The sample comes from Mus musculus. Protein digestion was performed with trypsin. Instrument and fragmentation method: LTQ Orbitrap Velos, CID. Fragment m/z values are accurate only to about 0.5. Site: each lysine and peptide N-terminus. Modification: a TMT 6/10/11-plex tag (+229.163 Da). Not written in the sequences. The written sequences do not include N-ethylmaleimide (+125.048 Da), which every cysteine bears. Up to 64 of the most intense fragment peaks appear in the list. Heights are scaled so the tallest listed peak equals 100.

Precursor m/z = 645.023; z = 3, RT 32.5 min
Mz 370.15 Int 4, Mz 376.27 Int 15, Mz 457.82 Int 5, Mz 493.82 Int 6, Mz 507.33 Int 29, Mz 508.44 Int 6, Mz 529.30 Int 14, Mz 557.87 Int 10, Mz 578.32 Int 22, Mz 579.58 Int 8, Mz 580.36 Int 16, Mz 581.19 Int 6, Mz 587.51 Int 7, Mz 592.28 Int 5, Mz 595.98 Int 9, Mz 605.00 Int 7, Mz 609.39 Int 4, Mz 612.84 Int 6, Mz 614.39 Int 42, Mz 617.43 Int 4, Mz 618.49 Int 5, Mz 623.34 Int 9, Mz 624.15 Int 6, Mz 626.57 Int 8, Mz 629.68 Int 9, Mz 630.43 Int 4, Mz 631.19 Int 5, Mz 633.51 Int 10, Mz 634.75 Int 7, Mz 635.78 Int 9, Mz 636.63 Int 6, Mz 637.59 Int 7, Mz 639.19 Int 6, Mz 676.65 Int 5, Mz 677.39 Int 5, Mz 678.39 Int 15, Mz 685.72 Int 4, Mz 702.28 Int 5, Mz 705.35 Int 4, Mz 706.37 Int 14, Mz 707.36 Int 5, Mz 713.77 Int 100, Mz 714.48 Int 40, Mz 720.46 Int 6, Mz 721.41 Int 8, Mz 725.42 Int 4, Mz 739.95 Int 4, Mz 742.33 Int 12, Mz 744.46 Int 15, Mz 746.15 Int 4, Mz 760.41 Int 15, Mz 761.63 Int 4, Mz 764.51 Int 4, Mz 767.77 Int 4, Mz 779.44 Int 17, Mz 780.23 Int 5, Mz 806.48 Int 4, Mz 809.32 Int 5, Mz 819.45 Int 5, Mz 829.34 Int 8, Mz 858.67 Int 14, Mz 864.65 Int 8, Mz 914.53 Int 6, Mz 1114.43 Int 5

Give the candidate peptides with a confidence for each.
SLESNPEQLQAMK, confident

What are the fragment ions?
y1+ at 376.27 | b7++ at 493.82 | y2+ at 507.33 | y2+ 13C at 508.44 | b8++ at 557.87 | y3+ at 578.32 | y8++ at 587.51 | b9++ at 614.39 | b10++ at 678.39 | y4+ at 706.37 | y4+ 13C at 707.36 | b11++ at 713.77 | b5-H2O+ at 742.33 | b5+ at 760.41 | b12++ at 779.44 | y5+ at 819.45

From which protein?
Putative helicase MOV-10 (Mov10, P23249), residues 497 to 509.

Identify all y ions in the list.
y1, y2, y3, y4, y5 and y8.

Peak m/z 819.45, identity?
Peak at m/z 819.45, assigned y5+: the last 5 residues (LQAMK), charge 1+.